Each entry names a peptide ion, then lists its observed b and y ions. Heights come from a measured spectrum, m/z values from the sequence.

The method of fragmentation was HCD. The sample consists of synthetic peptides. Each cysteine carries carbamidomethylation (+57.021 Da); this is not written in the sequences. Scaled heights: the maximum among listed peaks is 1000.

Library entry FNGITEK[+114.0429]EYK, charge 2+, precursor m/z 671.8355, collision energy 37
- [147.11,210] "y1"
- [262.12,500] "b2"
- [310.18,300] "y2"
- [319.14,660] "b3"
- [439.22,140] "y3"
- [517.25,60] "b8 2+"
- [681.36,440] "y4"
- [810.40,230] "y5"
- [911.45,1000] "y6"
- [1024.53,140] "y7"
- [1081.55,390] "y8"
- [1195.60,80] "y9"

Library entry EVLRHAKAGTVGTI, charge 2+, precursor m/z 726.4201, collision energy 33
- [132.10,120] "y1"
- [229.12,140] "b2"
- [233.15,180] "y2"
- [290.17,100] "y3"
- [417.75,100] "b7 2+"
- [453.27,110] "b8 2+"
- [481.78,140] "b9 2+"
- [498.30,360] "b4"
- [532.30,500] "b10 2+"
- [547.31,110] "y6"
- [581.84,1000] "b11 2+"
- [610.35,520] "b12 2+"
- [612.36,80] "y12 2+"
- [618.35,80] "y7"
- [635.36,250] "b5"
- [660.87,740] "b13 2+"
- [706.40,540] "b6"
- [746.44,160] "y8"
- [817.48,100] "y9"
- [834.49,500] "b7"
- [905.53,220] "b8"
- [954.54,100] "y10"
- [962.55,130] "b9"
- [1063.60,130] "b10"
- [1162.67,170] "b11"
- [1219.69,90] "b12"

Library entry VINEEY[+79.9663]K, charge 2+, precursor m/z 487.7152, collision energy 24
- [147.11,40] "y1"
- [213.16,270] "b2"
- [327.20,40] "b3"
- [381.64,40] "y5 2+"
- [390.14,50] "y2"
- [438.18,70] "y6 2+"
- [519.19,60] "y3"
- [648.23,70] "y4"
- [762.27,1000] "y5"
- [828.32,10] "b6"
- [875.35,240] "y6"

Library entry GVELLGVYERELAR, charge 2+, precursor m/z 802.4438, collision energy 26
- [157.10,90] "b2"
- [175.12,550] "y1"
- [246.16,50] "y2"
- [286.14,260] "b3"
- [359.24,490] "y3"
- [399.22,310] "b4"
- [512.31,160] "b5"
- [546.79,60] "y9 2+"
- [569.33,80] "b6"
- [644.38,400] "y5"
- [659.88,1000] "y11 2+"
- [668.40,170] "b7"
- [715.39,50] "b13 2+"
- [724.40,150] "y12 2+"
- [773.43,50] "y6"
- [960.50,80] "b9"
- [1116.60,50] "b10"
- [1245.65,290] "b11"
- [1429.77,350] "b13"

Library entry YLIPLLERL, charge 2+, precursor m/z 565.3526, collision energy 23
- [277.15,710] "b2"
- [370.74,260] "y6 2+"
- [390.24,180] "b3"
- [417.25,10] "y3"
- [427.28,180] "y7 2+"
- [530.33,20] "y4"
- [643.41,20] "y5"
- [740.47,1000] "y6"
- [853.55,130] "y7"

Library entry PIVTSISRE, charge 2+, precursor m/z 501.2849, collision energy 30
- [148.06,120] "y1"
- [211.14,620] "b2"
- [304.16,10] "y2"
- [310.21,150] "b3"
- [391.19,50] "y3"
- [411.26,40] "b4"
- [504.28,60] "y4"
- [591.31,190] "y5"
- [692.36,590] "y6"
- [791.43,1000] "y7"
- [904.51,160] "y8"

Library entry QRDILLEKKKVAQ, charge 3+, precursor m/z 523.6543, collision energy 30
- [147.08,1000] "y1"
- [218.11,323] "y2"
- [285.17,32] "b2"
- [313.68,97] "b5 2+"
- [351.24,484] "y6 2+"
- [370.23,32] "b6 2+"
- [400.19,194] "b3"
- [415.76,129] "y7 2+"
- [445.28,194] "y4"
- [472.30,226] "y8 2+"
- [513.28,516] "b4"
- [528.84,65] "y9 2+"
- [562.84,97] "b9 2+"
- [573.37,419] "y5"
- [585.38,129] "y10 2+"
- [626.36,839] "b5"
- [626.89,129] "b10 2+"
- [642.90,32] "y11 2+"
- [676.42,323] "b11 2+"
- [701.47,258] "y6"
- [711.94,839] "b12 2+"
- [720.95,129] "y12 2+"
- [739.45,290] "b6"
- [830.51,258] "y7"
- [868.49,419] "b7"
- [943.59,97] "y8"
- [996.58,32] "b8"

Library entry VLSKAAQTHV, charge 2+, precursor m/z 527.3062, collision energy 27
- [213.16,500] "b2"
- [255.15,230] "y2"
- [300.19,90] "b3"
- [356.19,120] "y3"
- [377.71,140] "y7 2+"
- [421.23,1000] "y8 2+"
- [468.77,670] "b9 2+"
- [477.77,940] "y9 2+"
- [484.25,70] "y4"
- [499.32,110] "b5"
- [555.29,220] "y5"
- [626.33,910] "y6"
- [754.42,130] "y7"
- [799.47,80] "b8"
- [841.45,910] "y8"
- [954.54,50] "y9"

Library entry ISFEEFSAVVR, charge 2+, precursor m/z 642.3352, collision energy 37
- [175.12,290] "y1"
- [201.12,240] "b2"
- [274.19,100] "y2"
- [348.19,20] "b3"
- [373.26,110] "y3"
- [444.29,160] "y4"
- [531.32,470] "y5"
- [678.39,870] "y6"
- [807.44,1000] "y7"
- [936.48,940] "y8"
- [1083.55,540] "y9"
- [1170.58,830] "y10"

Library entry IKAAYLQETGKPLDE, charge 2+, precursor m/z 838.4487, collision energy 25
- [148.06,10] "y1"
- [242.19,350] "b2"
- [263.09,70] "y2"
- [313.22,130] "b3"
- [376.17,30] "y3"
- [384.26,120] "b4"
- [473.22,1000] "y4"
- [547.32,250] "b5"
- [601.32,90] "y5"
- [602.34,40] "b11 2+"
- [650.87,60] "b12 2+"
- [658.34,200] "y6"
- [660.41,280] "b6"
- [707.41,300] "b13 2+"
- [759.39,250] "y7"
- [764.92,680] "b14 2+"
- [781.91,290] "y14 2+"
- [788.47,160] "b7"
- [888.43,210] "y8"
- [917.51,190] "b8"
- [1016.49,260] "y9"
- [1018.56,140] "b9"
- [1075.58,70] "b10"
- [1129.57,290] "y10"
- [1203.67,520] "b11"
- [1292.64,230] "y11"
- [1363.67,140] "y12"
- [1434.71,370] "y13"

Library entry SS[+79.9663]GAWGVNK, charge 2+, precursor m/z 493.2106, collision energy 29
- [147.11,250] "y1"
- [255.04,70] "b2"
- [261.16,530] "y2"
- [302.17,110] "y5 2+"
- [312.06,30] "b3"
- [360.22,130] "y3"
- [383.10,60] "b4"
- [417.25,1000] "y4"
- [603.32,970] "y5"
- [674.36,310] "y6"
- [731.38,240] "y7"

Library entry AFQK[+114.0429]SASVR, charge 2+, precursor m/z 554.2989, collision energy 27
- [175.12,230] "y1"
- [219.11,470] "b2"
- [347.17,130] "b3"
- [361.22,220] "y3"
- [381.22,110] "y6 2+"
- [432.26,200] "y4"
- [445.25,730] "y7 2+"
- [518.78,360] "y8 2+"
- [519.29,1000] "y5"
- [589.31,250] "b4"
- [676.34,120] "b5"
- [761.43,770] "y6"
- [889.48,400] "y7"

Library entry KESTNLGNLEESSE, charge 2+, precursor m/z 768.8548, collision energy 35
- [148.06,740] "y1"
- [235.09,1000] "y2"
- [258.14,60] "b2"
- [322.12,200] "y3"
- [345.18,70] "b3"
- [365.69,10] "b7 2+"
- [422.71,70] "b8 2+"
- [446.22,50] "b4"
- [451.17,60] "y4"
- [479.25,120] "b9 2+"
- [560.27,130] "b5"
- [580.21,20] "y5"
- [608.30,20] "b11 2+"
- [673.35,270] "b6"
- [695.33,20] "b13 2+"
- [730.37,130] "b7"
- [844.42,430] "b8"
- [957.50,270] "b9"
- [1086.54,210] "b10"
- [1215.59,80] "b11"
- [1302.62,30] "b12"